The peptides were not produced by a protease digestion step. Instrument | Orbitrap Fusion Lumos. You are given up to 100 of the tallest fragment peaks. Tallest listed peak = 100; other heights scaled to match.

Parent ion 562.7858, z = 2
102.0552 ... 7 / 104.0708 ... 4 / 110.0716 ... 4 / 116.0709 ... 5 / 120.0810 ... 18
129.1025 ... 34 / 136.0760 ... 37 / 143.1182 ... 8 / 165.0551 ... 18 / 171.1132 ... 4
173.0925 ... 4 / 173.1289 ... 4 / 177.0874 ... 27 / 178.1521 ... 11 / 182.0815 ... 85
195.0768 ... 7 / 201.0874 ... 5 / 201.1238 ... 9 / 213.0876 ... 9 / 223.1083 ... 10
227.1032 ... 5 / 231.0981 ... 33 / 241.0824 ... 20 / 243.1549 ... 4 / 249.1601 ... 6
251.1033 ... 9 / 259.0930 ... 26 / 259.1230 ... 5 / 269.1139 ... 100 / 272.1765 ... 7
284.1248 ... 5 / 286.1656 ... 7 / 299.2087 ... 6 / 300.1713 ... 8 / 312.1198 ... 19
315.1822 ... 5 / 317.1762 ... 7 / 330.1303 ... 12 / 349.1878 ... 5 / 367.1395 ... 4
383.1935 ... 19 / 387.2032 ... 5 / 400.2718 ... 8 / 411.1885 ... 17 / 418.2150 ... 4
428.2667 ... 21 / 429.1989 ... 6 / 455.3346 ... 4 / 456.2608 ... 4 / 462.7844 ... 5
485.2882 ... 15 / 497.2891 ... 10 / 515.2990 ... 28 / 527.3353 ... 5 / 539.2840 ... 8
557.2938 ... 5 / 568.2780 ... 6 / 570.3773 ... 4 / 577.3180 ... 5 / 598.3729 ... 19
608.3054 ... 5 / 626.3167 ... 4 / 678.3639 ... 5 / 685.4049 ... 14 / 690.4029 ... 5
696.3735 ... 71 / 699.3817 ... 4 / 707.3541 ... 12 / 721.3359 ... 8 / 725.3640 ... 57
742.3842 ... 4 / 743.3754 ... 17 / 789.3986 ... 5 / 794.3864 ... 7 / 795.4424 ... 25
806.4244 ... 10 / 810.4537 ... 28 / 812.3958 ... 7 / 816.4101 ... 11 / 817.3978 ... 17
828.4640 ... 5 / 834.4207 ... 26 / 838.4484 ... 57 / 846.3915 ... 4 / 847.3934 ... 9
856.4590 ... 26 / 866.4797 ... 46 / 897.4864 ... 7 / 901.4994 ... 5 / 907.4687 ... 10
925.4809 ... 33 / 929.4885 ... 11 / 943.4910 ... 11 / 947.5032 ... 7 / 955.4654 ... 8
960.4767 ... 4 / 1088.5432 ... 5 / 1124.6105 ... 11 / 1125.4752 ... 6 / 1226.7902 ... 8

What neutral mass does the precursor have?
1123.557 Da, from (m/z − 1.00728) × 2.

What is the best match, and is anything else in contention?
{"EEAVKWISY": 0.99}

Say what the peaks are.
102.0552: a1; 136.0760: immonium Y; 143.1182: int. AV-CO; 171.1132: int. AV; 173.0925: int. EA-CO; 173.1289: int. IS-CO; 182.0815: y1; 201.0874: int. EA; 201.1238: int. IS; 231.0981: a2; 241.0824: b2-H2O; 251.1033: y2-H2O; 259.0930: b2; 269.1139: y2; 272.1765: int. WI-CO; 299.2087: int. AVK; 300.1713: int. WI; 312.1198: b3-H2O; 315.1822: int. KW; 330.1303: b3; 387.2032: int. WIS; 411.1885: b4-H2O; 428.2667: int. KWI; 429.1989: b4; 485.2882: int. AVKW; 515.2990: int. KWIS; 527.3353: int. VKWI; 539.2840: b5-H2O; 557.2938: b5; 568.2780: y4; 678.3639: y5-H2O; 696.3735: y5; 725.3640: b6-H2O; 743.3754: b6; 795.4424: y6; 828.4640: a7; 838.4484: b7-H2O; 856.4590: b7; 866.4797: y7; 925.4809: b8-H2O; 943.4910: b8

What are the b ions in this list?
b2, b3, b4, b5, b6, b7 and b8.

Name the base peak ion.
m/z 269.1139 represents y2, namely the last 2 residues (SY), charge 1+.